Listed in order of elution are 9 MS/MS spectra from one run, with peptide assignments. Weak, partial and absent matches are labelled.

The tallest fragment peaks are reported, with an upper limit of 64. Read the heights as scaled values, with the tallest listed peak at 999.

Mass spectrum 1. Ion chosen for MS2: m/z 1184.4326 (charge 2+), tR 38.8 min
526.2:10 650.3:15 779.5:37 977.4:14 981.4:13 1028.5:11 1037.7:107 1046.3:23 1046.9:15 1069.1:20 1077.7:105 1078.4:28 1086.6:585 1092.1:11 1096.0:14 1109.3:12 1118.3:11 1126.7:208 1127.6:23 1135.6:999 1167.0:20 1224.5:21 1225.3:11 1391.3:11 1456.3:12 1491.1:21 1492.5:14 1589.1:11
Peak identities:
526.2,b5-H3PO4
650.3,y5
779.5,y6
1046.3,b9-H3PO4
1135.6,parent-H3PO4(2+)
1224.5,y11
1225.3,y11 iso1
1491.1,b14-H3PO4
Assignment: SRVNS[Phospho]S[Phospho]GES[Phospho]GGESDEFLQSR (confidence 0.45); S[Phospho]RVNSS[Phospho]GES[Phospho]GGESDEFLQSR (confidence 0.30); S[Phospho]RVNS[Phospho]SGES[Phospho]GGESDEFLQSR (confidence 0.10)
The peaks do not settle the modification site.
Measured neutral mass: 2366.851 Da

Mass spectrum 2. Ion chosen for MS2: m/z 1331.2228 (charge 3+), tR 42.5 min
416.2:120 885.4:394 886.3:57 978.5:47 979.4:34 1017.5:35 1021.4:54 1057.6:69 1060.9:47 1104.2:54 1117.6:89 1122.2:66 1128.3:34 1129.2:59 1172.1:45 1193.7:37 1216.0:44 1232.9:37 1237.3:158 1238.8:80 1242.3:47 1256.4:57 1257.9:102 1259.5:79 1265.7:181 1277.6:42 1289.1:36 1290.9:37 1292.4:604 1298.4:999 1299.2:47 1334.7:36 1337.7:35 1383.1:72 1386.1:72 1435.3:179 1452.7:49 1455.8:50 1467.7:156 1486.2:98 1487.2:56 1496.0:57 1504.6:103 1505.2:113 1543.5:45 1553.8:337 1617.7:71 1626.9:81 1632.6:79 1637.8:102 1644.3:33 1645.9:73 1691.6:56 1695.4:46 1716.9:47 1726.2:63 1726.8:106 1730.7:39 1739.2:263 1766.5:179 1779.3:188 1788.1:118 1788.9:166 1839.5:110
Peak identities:
416.2,y4
885.4,y9
886.3,y9 iso1
1017.5,y23(2+)
1021.4,b9
1057.6,y11
1060.9,y24(2+)
1117.6,y25(2+)
1122.2,b10
1238.8,y27(2+)
1256.4,y14
1289.1,b24(2+)
1298.4,parent-H3PO4(3+)
1337.7,y29-H3PO4(2+)
1383.1,b28-H3PO4(2+)
1386.1,y30-H3PO4(2+)
1435.3,y30(2+)
1467.7,b29(2+)
1496.0,b30(2+)
1504.6,b31-H3PO4(2+)
1553.8,b31(2+)
1617.7,y33-H2O(2+)
1626.9,y33(2+)
1637.8,b33(2+)
1645.9,b34-H3PO4(2+)
1695.4,b34(2+)
1726.2,y36-H3PO4(2+)
1726.8,y35(2+)
1730.7,b35(2+)
1739.2,b36-H3PO4(2+)
1766.5,y36-H2O(2+) or y36-NH3(2+)
1779.3,b36-H2O(2+)
1788.1,b36(2+) or b37-H3PO4(2+)
1839.5,y37(2+)
Assignment: SPEQPAES[Phospho]DTPS[Phospho]ELELSGHGPAAEASGAAGDPADADPATK picked at isotope +1 (confidence 0.40); SPEQPAESDT[Phospho]PS[Phospho]ELELSGHGPAAEASGAAGDPADADPATK picked at isotope +1 (confidence 0.20); S[Phospho]PEQPAESDTPS[Phospho]ELELSGHGPAAEASGAAGDPADADPATK picked at isotope +1 (confidence 0.15); SPEQPAES[Phospho]DT[Phospho]PSELELSGHGPAAEASGAAGDPADADPATK picked at isotope +1 (confidence 0.15)
The peaks do not settle the modification site.
Measured neutral mass: 3990.647 Da (M+1 peak)

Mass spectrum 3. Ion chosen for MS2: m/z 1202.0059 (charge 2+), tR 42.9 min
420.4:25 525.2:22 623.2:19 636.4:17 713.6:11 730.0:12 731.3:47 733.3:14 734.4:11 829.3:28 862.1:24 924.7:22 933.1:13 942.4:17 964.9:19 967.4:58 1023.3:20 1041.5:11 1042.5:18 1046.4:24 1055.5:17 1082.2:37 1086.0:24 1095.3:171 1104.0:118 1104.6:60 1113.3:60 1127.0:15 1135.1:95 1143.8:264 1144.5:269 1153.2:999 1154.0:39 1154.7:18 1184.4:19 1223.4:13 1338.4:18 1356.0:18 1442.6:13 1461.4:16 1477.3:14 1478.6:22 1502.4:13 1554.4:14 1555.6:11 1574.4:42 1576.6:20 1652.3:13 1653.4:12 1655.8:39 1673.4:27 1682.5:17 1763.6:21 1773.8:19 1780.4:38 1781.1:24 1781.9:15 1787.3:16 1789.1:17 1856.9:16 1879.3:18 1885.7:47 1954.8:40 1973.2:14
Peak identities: none made
Assignment: unidentified
Measured neutral mass: 2401.997 Da

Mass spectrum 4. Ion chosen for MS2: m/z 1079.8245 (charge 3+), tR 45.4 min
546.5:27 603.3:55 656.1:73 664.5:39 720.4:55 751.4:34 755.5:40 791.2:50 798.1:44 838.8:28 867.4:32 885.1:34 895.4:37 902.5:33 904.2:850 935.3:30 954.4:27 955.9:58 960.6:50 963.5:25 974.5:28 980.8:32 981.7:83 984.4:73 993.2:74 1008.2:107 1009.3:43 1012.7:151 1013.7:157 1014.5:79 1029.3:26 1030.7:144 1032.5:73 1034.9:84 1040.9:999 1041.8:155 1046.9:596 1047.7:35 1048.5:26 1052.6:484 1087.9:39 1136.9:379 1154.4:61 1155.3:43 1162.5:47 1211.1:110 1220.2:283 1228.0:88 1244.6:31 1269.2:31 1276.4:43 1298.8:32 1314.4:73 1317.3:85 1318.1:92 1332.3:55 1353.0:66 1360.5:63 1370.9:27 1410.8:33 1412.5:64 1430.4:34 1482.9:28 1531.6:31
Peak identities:
603.3,y5
791.2,y14(2+)
867.4,b8-H3PO4
904.2,y16(2+)
960.6,y17(2+)
993.2,b19-H3PO4(2+)
1046.9,parent-H3PO4(3+)
1052.6,y19(2+)
1136.9,y21(2+)
1154.4,y10
1220.2,y22(2+)
1228.0,y23-H3PO4(2+)
1317.3,b25-H3PO4(2+) or b12
1370.9,y25(2+)
1482.9,b28-H3PO4(2+)
Assignment: TVS[Phospho]ETSLS[Phospho]PAPSLPEAAQRPEEPVPEAMR picked at isotope +1 (confidence 0.35); T[Phospho]VSETSLS[Phospho]PAPSLPEAAQRPEEPVPEAMR picked at isotope +1 (confidence 0.30); TVSETS[Phospho]LS[Phospho]PAPSLPEAAQRPEEPVPEAMR picked at isotope +1 (confidence 0.20); TVSET[Phospho]SLS[Phospho]PAPSLPEAAQRPEEPVPEAMR picked at isotope +1 (confidence 0.10)
The peaks do not settle the modification site.
Measured neutral mass: 3236.452 Da (M+1 peak)

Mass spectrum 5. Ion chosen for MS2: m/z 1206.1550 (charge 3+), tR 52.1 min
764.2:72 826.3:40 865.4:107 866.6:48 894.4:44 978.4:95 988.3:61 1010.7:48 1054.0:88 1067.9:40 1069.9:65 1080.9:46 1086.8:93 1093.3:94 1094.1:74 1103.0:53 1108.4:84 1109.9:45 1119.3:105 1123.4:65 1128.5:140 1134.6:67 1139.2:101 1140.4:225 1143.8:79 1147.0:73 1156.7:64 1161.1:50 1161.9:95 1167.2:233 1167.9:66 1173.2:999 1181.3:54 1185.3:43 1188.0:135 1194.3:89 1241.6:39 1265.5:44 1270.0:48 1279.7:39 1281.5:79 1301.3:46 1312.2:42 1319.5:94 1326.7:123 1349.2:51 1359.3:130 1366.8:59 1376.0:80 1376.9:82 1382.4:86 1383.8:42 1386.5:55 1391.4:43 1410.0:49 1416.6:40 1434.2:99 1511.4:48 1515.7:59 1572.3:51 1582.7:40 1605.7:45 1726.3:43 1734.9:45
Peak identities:
764.2,y6
865.4,y7
978.4,y8
1054.0,y18-H3PO4(2+)
1067.9,b19-H3PO4(2+)
1093.3,y9
1094.1,y9 iso1
1103.0,y18(2+)
1108.4,b19-NH3(2+) or b19-H2O(2+)
1139.2,y20-H3PO4(2+)
1161.9,b21-H3PO4(2+)
1167.2,b20(2+)
1173.2,parent-H3PO4(3+)
1188.0,y20(2+)
1194.3,y10
1270.0,b23-H3PO4(2+)
1281.5,y11
1326.7,b24-H3PO4(2+)
1376.9,b25-H3PO4(2+)
1382.4,y12
1434.2,b26-H3PO4(2+)
Assignment: EQTGQMADHLEGLS[Phospho]S[Phospho]DDEETSTDITNFNLEK picked at isotope +2 (confidence 0.65); EQT[Phospho]GQMADHLEGLS[Phospho]SDDEETSTDITNFNLEK picked at isotope +2 (confidence 0.05); EQT[Phospho]GQMADHLEGLSS[Phospho]DDEETSTDITNFNLEK picked at isotope +2 (confidence 0.05)
The peaks do not settle the modification site.
Measured neutral mass: 3615.443 Da (M+2 peak)

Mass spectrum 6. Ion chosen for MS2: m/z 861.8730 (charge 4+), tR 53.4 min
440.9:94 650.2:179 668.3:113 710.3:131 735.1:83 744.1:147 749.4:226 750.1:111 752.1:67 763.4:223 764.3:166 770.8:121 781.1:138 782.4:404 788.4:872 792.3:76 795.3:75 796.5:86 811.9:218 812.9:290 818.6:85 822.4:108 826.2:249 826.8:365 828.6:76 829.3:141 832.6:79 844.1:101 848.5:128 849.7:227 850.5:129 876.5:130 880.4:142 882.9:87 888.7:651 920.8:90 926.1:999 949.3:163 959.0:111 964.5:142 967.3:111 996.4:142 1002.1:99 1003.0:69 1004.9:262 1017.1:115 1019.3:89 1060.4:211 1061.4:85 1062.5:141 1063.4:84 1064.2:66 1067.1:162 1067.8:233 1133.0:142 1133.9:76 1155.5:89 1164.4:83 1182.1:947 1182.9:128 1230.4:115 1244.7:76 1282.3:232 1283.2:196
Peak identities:
668.3,b6
788.4,y20(3+) or b15-H2O(2+)
811.9,y13(2+)
826.8,y21(3+)
876.5,y14(2+)
880.4,b8
888.7,y23(3+)
926.1,y15(2+)
1004.9,y17(2+)
1155.5,y9
1182.1,y20(2+)
Assignment: ENPVLDIVSNPEQSAVEQGDS[Phospho]NSS[Phospho]FNEHLK picked at isotope +1 (confidence 0.30); ENPVLDIVSNPEQSAVEQGDS[Phospho]NS[Phospho]SFNEHLK picked at isotope +1 (confidence 0.30); ENPVLDIVSNPEQSAVEQGDSNS[Phospho]S[Phospho]FNEHLK picked at isotope +1 (confidence 0.15)
The peaks do not settle the modification site.
Measured neutral mass: 3443.463 Da (M+1 peak)

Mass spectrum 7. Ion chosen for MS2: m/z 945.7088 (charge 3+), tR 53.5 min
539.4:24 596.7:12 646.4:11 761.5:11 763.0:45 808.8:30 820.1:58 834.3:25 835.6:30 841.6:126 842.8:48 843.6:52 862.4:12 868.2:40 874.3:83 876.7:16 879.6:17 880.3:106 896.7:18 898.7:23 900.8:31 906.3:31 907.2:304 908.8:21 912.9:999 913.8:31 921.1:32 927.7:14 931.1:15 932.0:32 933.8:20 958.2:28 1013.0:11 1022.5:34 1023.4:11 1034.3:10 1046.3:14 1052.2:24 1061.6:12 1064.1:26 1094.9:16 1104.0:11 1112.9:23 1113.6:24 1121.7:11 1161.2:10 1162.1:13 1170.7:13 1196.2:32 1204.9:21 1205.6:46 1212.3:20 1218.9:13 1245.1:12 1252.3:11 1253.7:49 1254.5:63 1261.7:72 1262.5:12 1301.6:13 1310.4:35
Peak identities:
539.4,y9(2+)
763.0,y13(2+)
841.6,y21-H3PO4(3+)
907.2,y15(2+)
912.9,parent-H3PO4(3+)
958.2,y16(2+)
1022.5,y17(2+)
1064.1,y18-H3PO4(2+)
1112.9,y18(2+)
1204.9,y20-H3PO4(2+)
1261.7,y21-H3PO4(2+)
1310.4,b10
Assignment: TLLS[Phospho]DT[Phospho]ETEC[Carbamidomethyl]GC[Carbamidomethyl]DDSKTDISWLK picked at isotope +1 (confidence 0.75); TLLS[Phospho]DTET[Phospho]EC[Carbamidomethyl]GC[Carbamidomethyl]DDSKTDISWLK picked at isotope +1 (confidence 0.10); TLLSDT[Phospho]ET[Phospho]EC[Carbamidomethyl]GC[Carbamidomethyl]DDSKTDISWLK picked at isotope +1 (confidence 0.05)
The peaks do not settle the modification site.
Measured neutral mass: 2834.105 Da (M+1 peak)

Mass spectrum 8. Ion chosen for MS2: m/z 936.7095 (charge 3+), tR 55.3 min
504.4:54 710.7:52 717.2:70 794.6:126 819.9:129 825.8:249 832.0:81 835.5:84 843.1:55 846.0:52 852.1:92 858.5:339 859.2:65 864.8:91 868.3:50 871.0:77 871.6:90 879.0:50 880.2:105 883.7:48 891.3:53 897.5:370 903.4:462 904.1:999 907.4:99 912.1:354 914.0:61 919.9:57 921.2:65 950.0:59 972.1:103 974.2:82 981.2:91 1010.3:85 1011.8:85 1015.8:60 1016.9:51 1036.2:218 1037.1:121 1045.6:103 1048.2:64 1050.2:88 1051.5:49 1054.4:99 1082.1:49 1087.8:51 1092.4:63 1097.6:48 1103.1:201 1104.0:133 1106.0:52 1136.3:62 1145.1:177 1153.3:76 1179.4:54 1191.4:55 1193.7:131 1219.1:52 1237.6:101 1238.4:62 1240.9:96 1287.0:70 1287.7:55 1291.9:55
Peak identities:
717.2,b5
794.6,b13-H3PO4(2+) or y14(2+)
835.5,y7
858.5,y21(3+)
904.1,parent-H3PO4(3+)
1051.5,b18-H3PO4(2+)
1054.4,y19-H3PO4(2+)
1145.1,y20-H3PO4(2+)
1287.0,y21(2+)
Assignment: YAWT[Phospho]DEEEDAN[Deamidated]S[Phospho]LTADNLEKFGK picked at isotope +1 (confidence 0.25); YAWT[Phospho]DEEEDANS[Phospho]LTADNLEKFGK picked at isotope +2 (confidence 0.25); YAWT[Phospho]DEEEDANSLT[Phospho]ADNLEKFGK picked at isotope +2 (confidence 0.10); Y[Phospho]AWTDEEEDANS[Phospho]LTADNLEKFGK picked at isotope +2 (confidence 0.05)
Measured neutral mass: 2807.107 Da (M+1 peak)

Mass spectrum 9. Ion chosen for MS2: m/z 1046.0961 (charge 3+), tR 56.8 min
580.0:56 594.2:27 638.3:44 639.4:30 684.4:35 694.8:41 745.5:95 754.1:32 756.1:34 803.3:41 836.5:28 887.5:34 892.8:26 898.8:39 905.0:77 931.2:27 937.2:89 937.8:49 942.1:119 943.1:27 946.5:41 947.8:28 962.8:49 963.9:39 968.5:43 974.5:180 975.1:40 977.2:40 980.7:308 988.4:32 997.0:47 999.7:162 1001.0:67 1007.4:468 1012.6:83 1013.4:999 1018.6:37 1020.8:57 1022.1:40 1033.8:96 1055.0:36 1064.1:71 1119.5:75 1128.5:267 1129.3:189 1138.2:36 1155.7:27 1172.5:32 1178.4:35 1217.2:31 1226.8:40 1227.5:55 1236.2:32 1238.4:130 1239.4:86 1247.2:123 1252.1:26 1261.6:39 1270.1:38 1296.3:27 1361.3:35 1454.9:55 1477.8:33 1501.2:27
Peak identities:
745.5,y13(2+)
937.2,y24-H3PO4(3+)
942.1,y16(2+)
946.5,y8
999.7,y17(2+)
1013.4,parent-H3PO4(3+)
1064.1,y18(2+)
1128.5,y19(2+)
1138.2,b9
1261.6,y21(2+)
1296.3,y22-H3PO4(2+)
Assignment: LDSMS[Phospho]S[Phospho]VEEDDYDTLTDIDSDKNVIR picked at isotope +1 (confidence 0.60); LDS[Phospho]MSS[Phospho]VEEDDYDTLTDIDSDKNVIR picked at isotope +1 (confidence 0.30); LDS[Phospho]MS[Phospho]SVEEDDYDTLTDIDSDKNVIR picked at isotope +1 (confidence 0.10)
The peaks do not settle the modification site.
Measured neutral mass: 3135.266 Da (M+1 peak)

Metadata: Sampled organism(s): Mus musculus. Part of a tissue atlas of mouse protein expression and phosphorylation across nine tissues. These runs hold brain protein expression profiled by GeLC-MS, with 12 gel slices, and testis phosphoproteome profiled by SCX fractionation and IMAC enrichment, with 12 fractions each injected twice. Experimental condition: run type: fraction series; material: testis; extract: phosphopeptides, SCX-IMAC enrichment; fraction: 4. Enzymatic digestion was performed using trypsin. The spectra come from LTQ Orbitrap, and fragmentation was by CID. MS2 resolution: low (0.5 m/z tolerance).